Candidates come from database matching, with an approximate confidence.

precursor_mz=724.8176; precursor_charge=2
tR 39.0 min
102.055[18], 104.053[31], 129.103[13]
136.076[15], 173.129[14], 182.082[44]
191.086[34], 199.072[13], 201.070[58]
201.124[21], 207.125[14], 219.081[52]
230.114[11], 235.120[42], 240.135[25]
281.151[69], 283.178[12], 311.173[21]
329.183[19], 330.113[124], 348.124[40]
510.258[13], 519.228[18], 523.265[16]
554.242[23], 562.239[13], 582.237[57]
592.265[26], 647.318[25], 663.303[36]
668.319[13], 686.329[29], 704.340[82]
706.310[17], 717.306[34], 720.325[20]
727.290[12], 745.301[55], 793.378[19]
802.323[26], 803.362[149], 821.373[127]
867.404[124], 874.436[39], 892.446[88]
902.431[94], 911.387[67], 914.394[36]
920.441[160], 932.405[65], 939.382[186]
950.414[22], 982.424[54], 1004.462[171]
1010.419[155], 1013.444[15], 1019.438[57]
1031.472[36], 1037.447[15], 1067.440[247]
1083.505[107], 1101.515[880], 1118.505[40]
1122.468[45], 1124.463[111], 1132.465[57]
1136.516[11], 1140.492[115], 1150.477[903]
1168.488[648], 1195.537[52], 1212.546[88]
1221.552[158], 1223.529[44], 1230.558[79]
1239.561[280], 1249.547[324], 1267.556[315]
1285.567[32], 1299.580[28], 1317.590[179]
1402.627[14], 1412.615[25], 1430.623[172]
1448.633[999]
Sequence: MSEPHYGHAGTVY
ID confidence: 99%
Also possible: n/a
Mods: none
Molecular formula: C64H89N17O20S
Share of listed intensity explained: 79%
Observed mass: 1447.621 Da
Order not fixed by the main ion series: none
Identified fragments: 102.055 immonium E, 104.053 immonium M, 136.076 immonium Y, 173.129 internal TV-CO, 182.082 y1, 191.086 a2, 201.070 b2-H2O, 201.124 internal TV, 207.125 internal PH-CO, 219.081 b2, 230.114 internal AGT, 235.120 internal PH, 281.151 y2, 329.183 internal AGTV, 330.113 b3-H2O, 348.124 b3, 510.258 y5, 554.242 a5, 582.237 b5, 592.265 internal PHYGH, 647.318 y6, 663.303 internal PHYGHA, 686.329 y7-H2O, 704.340 y7, 717.306 a6, 727.290 b6-H2O, 745.301 b6, 802.323 b7, 867.404 y8, 911.387 a8, 939.382 b8, 982.424 a9, 1004.462 y9, 1010.419 b9, 1067.440 b10, 1083.505 y10-H2O, 1101.515 y10, 1140.492 a11, 1150.477 b11-H2O, 1168.488 b11, 1212.546 y11-H2O, 1230.558 y11, 1239.561 a12, 1249.547 b12-H2O, 1267.556 b12, 1299.580 y12-H2O, 1317.590 y12, 1448.633 p

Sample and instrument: This sample is of Homo sapiens origin. Sample conditions: strain: HCT116; material: colon cancer cells. The peptides were not produced by a protease digestion step. Data were collected on Orbitrap Fusion Lumos.